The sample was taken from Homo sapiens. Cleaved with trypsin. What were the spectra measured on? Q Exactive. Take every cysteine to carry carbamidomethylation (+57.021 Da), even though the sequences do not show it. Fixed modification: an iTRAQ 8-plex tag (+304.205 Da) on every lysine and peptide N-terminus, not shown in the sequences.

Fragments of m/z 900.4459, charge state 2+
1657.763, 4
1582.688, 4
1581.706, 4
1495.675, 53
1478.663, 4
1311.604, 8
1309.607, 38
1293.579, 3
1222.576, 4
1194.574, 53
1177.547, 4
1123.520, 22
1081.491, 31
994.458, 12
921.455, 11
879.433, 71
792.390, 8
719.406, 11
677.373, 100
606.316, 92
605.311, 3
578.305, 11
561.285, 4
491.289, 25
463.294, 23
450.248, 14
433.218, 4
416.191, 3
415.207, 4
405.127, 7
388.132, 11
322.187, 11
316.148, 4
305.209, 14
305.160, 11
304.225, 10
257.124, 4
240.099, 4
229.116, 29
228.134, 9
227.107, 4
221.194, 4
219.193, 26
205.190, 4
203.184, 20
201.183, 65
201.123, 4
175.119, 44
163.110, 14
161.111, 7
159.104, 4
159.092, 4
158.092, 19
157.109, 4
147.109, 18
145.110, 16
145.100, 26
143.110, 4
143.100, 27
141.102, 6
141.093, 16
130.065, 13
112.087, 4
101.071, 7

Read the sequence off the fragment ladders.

Precursor: m/z 900.4459; charge: 2+; neutral mass: 1798.877 Da.

In the y series, reading runs from the C-terminus and begins at water plus a proton (19.018):
y1 175.119: +156.101 = R
y2 322.187: +147.068 = F
y3 450.248: +128.061 = Q
y4 578.305: +128.057 = Q
y5 677.373: +99.068 = V
y6 792.390: +115.017 = D
y7 879.433: +87.043 = S
y8 994.458: +115.025 = D
y9 1081.491: +87.033 = S
y10 1194.574: +113.083 = L/I
y11 1309.607: +115.033 = D
Subtract the last y ion from the whole peptide (MH+): 490.28 = W with the terminal +304.21

b series, read from the N-terminus, starting from a proton (1.007):
b1 491.289: +490.282 = W with the terminal +304.21
b2 606.316: +115.027 = D
b3 719.406: +113.090 = L/I
b5 921.455: +202.049 = a gap that could be D + S
b7 1123.520: +202.065 = a gap that could be A + M, or D + S
b8 1222.576: +99.056 = V

Peptide: WDISDSDVQQFR | calculated mass: 1798.879 Da. Caveat: nothing in these steps tells L from I.

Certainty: 99%
Peak assignments:
175.12 → y1
322.19 → y2
450.25 → y3
578.31 → y4
677.37 → y5
792.39 → y6
879.43 → y7
994.46 → y8
1081.49 → y9
1194.57 → y10
1309.61 → y11
491.29 → b1
606.32 → b2
719.41 → b3
921.46 → b5
1123.52 → b7
1222.58 → b8
157.11 → y1-18
158.09 → y1-17
305.16 → y2-17
433.22 → y3-17
561.29 → y4-17
1177.55 → y10-17
463.29 → a1
201.12 → internal-IS
228.13 → internal-VQ
229.12 → internal-DI
257.12 → internal-QQ
316.15 → internal-DIS
405.13 → internal-SDSD
101.07 → imm(Q)
112.09 → imm(R-17)
159.09 → imm(W)